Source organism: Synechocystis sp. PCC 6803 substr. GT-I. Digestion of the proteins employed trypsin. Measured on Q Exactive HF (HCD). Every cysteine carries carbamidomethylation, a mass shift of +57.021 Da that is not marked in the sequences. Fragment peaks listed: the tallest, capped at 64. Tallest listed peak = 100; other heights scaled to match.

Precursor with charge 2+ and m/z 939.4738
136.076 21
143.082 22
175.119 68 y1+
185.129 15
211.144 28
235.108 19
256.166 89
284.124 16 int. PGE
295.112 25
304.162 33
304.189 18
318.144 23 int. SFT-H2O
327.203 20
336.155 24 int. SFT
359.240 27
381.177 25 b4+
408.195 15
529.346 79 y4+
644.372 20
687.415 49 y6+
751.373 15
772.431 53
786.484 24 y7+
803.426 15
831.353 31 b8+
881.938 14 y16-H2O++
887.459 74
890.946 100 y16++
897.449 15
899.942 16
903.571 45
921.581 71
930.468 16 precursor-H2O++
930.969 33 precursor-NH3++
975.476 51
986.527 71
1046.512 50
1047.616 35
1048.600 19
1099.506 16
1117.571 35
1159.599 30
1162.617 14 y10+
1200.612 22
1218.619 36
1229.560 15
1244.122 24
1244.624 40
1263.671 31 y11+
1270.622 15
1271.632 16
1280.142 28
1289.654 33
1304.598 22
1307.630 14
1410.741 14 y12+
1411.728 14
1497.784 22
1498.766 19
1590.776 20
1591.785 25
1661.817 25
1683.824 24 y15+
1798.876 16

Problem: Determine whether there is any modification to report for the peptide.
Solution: The answer is no.

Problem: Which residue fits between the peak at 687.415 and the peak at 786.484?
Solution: The separation is 99.069, consistent with valine (V) at residue mass 99.068.

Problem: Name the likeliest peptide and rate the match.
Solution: PPGESFTDNFVGTLIQR
Match confidence: 0.99

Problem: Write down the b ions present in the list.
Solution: b4 and b8.